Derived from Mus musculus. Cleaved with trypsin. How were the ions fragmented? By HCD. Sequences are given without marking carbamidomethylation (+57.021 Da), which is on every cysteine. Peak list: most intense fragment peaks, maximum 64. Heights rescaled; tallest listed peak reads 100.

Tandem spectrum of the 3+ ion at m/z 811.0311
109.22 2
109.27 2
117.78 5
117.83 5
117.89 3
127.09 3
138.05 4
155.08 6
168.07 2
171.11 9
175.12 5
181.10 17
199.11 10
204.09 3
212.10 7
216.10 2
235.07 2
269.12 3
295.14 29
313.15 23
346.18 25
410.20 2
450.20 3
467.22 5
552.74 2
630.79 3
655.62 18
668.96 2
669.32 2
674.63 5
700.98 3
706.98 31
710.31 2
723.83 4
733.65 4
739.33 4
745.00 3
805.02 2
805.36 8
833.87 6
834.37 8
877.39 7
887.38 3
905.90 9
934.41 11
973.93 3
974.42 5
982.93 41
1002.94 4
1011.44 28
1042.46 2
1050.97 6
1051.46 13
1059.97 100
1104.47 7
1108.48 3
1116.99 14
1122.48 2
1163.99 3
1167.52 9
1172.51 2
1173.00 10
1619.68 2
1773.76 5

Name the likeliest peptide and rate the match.
PTNPGPGGSGYWRPGNSGSGSDGNR 99%

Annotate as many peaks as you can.
y1 = 175.12, y3 = 346.18, y12 = 1104.47, y12++ = 552.74, y13++ = 630.79, y14++ = 723.83, y15++ = 805.36, y16++ = 833.87, y17++ = 877.39, y18++ = 905.90, y19++ = 934.41, y20++ = 982.93, y21++ = 1011.44, y22++ = 1059.97, y22+++ = 706.98, y23++ = 1116.99, y23+++ = 745.00, y24++ = 1167.52, b2 = 199.11, b3 = 313.15, b4 = 410.20, b5 = 467.22, y20-H2O++ = 973.93, y20-NH3++ = 974.42, y21-NH3++ = 1002.94, y22-H2O++ = 1050.97, y22-NH3++ = 1051.46, y23-NH3++ = 1108.48, b2-H2O = 181.10, b3-H2O = 295.14, b5-NH3 = 450.20, a2 = 171.11, precursor-H2O+++ = 805.02, internal PG-CO = 127.09, internal PG = 155.08, internal NP = 212.10, internal TN = 216.10, internal NPG = 269.12, y16++ M+1 = 834.37